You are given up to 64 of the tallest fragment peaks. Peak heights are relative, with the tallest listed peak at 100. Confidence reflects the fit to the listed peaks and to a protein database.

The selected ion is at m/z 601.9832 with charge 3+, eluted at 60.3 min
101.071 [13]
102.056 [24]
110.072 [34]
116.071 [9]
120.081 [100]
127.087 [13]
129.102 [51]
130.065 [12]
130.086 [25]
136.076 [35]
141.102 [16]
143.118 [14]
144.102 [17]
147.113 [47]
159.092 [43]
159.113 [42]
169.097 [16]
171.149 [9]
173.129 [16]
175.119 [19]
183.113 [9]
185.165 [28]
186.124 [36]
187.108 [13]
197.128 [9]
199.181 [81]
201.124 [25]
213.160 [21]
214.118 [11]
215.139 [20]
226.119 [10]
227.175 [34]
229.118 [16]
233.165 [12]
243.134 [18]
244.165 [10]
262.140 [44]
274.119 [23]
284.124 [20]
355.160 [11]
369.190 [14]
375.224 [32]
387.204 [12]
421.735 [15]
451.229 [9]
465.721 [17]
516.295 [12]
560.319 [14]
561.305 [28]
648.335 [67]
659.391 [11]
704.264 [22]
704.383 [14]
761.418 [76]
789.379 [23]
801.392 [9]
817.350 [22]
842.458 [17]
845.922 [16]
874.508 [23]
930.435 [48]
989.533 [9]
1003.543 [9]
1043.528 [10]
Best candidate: ILDK[Carbamidomethyl]C[Carbamidomethyl]NEIISWLDK [0.45]; or ILD[Carbamidomethyl]KC[Carbamidomethyl]NEIISWLDK [0.25]; or something unlisted [0.30]
The peaks do not settle the modification site.
Neutral mass: 1802.928 Da
Peak identities for the leading candidate:
- immonium E, 102.056
- y(1)-H2O+, 129.102
- y(1)-NH3+, 130.086
- y(1)+, 147.113
- immonium W, 159.092
- int. IS-CO, 173.129
- int. IS-H2O, 183.113
- a(2)+, 199.181
- int. IS, 201.124
- int. EI-CO, 215.139
- b(2)+, 227.175
- int. LD, 229.118
- int. EI, 243.134
- y(2)+, 262.140
- int. SW, 274.119
- int. ISW-H2O, 369.190
- y(3)+, 375.224
- int. ISW, 387.204
- b(7)++, 465.721
- y(4)+, 561.305
- y(5)+, 648.335
- y(6)+, 761.418
- y(12)++, 789.379
- b(6)+, 801.392
- y(13)++, 845.922
- y(7)+, 874.508
- b(7)+, 930.435
- y(8)+, 1003.543
- b(8)+, 1043.528

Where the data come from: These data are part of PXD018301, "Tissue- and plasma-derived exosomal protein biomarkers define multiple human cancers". The study's record names Homo sapiens and Mus musculus. Conditions of this sample: strain: 4T1 (breast cancer cell line); material: exosomes from cell culture supernatant; extract: sequential ultracentrifugation, tryptic digest. Digestion was done with trypsin. Ion dissociation was performed by HCD.